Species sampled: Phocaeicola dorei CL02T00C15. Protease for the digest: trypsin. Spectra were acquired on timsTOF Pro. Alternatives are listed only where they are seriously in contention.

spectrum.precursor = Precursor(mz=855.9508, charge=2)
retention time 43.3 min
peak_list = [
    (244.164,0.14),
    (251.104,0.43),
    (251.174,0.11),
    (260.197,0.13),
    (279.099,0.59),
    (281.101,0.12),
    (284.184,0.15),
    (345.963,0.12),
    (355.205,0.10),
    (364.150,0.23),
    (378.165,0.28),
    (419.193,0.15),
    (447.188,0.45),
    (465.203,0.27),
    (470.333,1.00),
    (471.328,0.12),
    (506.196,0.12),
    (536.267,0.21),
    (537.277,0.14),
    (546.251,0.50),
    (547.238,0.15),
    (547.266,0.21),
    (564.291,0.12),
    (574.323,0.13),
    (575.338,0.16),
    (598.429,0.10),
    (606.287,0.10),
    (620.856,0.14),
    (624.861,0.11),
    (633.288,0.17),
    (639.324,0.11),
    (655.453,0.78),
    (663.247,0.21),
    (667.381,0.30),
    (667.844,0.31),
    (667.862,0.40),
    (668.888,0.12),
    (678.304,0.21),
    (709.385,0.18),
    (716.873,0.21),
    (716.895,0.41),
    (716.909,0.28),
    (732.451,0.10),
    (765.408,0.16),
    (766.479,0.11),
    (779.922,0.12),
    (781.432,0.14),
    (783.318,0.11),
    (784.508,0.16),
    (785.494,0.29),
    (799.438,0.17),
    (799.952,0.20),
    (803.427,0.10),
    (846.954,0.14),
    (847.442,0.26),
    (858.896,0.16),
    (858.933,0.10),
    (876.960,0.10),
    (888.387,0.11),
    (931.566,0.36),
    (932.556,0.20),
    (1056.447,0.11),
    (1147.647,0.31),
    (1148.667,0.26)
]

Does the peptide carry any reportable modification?
No modifications to list.

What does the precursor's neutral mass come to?
From (m/z − 1.00728) × 2 we get 1709.887 Da.

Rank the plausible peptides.
DYVSVSEFEGKPILK
Est. probability: 99%

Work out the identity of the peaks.
260.20 [y2]; 470.33 [y4]; 598.43 [y5]; 655.45 [y6]; 784.51 [y7]; 931.57 [y8]; 1147.65 [y10]; 574.32 [y10^2+]; 667.38 [y12^2+]; 716.91 [y13^2+]; 279.10 [b2]; 378.17 [b3]; 465.20 [b4]; 1056.45 [b9]; 766.48 [y7-H2O]; 447.19 [b4-H2O]; 546.25 [b5-H2O]; 633.29 [b6-H2O]; 251.10 [a2]; 846.95 [parent-H2O^2+]; 847.44 [parent-NH3^2+]; 364.15 [int. SEF]